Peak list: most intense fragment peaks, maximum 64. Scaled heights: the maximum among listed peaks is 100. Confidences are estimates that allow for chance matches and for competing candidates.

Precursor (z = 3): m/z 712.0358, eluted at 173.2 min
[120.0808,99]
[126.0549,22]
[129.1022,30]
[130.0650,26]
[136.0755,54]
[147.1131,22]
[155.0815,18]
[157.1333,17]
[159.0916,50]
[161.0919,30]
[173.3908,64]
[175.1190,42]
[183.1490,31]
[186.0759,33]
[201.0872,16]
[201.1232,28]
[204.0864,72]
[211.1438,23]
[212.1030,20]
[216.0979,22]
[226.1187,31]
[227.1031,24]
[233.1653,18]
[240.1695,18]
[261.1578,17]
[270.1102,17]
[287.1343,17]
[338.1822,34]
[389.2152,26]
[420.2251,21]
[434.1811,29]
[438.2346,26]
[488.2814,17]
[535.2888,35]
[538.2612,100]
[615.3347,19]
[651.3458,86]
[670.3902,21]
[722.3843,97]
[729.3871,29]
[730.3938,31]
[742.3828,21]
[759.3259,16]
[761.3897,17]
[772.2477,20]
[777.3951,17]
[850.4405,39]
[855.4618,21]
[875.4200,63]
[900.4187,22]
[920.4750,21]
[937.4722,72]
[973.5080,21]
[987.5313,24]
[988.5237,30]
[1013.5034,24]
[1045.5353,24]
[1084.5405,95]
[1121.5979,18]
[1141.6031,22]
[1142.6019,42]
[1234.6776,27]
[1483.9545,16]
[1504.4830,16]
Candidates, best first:
#1 TSFNEAHIIAISQAIAEYR	firm
Modified residues: none
Formula: C95H148N26O30
Theoretical neutral mass: 2133.0855 Da
Precursor error: +0.0 ppm
Cleavages seen: 11 of 18
Explained peaks: Imm-F at 120.0808, Imm-Y at 136.0755, a2 at 161.0919, y1 at 175.1190, int EA at 201.0872, int IS at 201.1232, int SQ at 216.0979, int SQA at 287.1343, y2 at 338.1822, y4 at 538.2612, y5 at 651.3458, y6 at 722.3843, b14++ at 742.3828, y7 at 850.4405, b8 at 900.4187, y8 at 937.4722, y17++ at 973.5080, b9 at 1013.5034, b10 at 1084.5405, y10 at 1121.5979, y11 at 1234.6776
Looks chimeric with: IPPPPPAPYGPGIFPPPPPQP (3+), giving b2 at 211.1438, y4 at 438.2346, y5 at 535.2888, b7 at 670.3902, y7 at 729.3871, b10 at 987.5313, b12 at 1141.6031

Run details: Sample details: organism: human gut microbiota; material: fecal microbes (stool). Peptides were produced with trypsin as the protease. The spectra come from Orbitrap Fusion, and fragmentation was by HCD.